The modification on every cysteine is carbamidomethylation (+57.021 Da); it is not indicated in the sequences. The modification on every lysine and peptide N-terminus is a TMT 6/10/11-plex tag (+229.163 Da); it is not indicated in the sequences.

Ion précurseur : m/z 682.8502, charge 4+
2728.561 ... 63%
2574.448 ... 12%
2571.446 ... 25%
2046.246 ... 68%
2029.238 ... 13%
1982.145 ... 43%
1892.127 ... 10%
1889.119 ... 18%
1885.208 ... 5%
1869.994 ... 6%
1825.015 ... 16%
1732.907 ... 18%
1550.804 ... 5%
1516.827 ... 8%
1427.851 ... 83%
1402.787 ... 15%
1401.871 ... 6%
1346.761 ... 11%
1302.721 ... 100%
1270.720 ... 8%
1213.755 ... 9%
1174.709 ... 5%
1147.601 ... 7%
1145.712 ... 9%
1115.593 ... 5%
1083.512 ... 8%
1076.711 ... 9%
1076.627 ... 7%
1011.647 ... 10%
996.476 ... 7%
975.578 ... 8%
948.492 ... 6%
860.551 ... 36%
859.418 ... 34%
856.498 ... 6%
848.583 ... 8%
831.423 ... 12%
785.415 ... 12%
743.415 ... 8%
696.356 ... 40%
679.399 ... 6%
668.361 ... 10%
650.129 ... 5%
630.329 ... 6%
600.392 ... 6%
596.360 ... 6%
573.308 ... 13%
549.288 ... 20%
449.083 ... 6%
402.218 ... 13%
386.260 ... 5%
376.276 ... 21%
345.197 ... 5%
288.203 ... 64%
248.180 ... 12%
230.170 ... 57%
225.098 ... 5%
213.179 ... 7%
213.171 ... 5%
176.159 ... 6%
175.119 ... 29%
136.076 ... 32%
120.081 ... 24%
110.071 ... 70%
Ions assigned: 110.071 (immonium H), 288.203 (y2), 230.170 (cleaved tag), 696.356 (b4), 859.418 (b5), 136.076 (immonium Y), 175.119 (y1), 120.081 (immonium F), 549.288 (b3), 1732.907 (y13), 1402.787 (y10), 402.218 (b2), 831.423 (a5), 785.415 (y7), 668.361 (a4), 1083.512 (b7), 1516.827 (y11), 996.476 (b6)
Best match: GDFFYHSENPKYPEVGDLR
Confidence: near certain, 99%
Modifications: only the fixed ones
Chemical formula: C120[13C]8H184N28[15N]2O36
Calculated mass: 2727.3699 Da
Intensity explained: 39%
Bond coverage: 11 of 18
Protein match: Transmembrane protein 43 (TMEM43, Q9BTV4)
Protein positions: 222-240
Taxon: Homo sapiens

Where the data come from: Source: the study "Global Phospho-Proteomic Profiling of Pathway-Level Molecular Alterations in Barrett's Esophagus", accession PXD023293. The analysed material came from Homo sapiens. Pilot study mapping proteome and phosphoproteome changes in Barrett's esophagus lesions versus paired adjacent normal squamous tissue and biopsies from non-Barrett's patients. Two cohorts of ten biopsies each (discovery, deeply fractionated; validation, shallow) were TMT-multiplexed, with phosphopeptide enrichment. Recorded for this sample: material: esophageal biopsy; multiplexed: Barrett's esophagus, paired adjacent normal and non-Barrett's control biopsies. The protein sample was treated with trypsin for digestion. The measurements were made on Q Exactive HF-X. These are deconvoluted peaks, so an ion of higher charge, the precursor included, can appear at its 1+ m/z.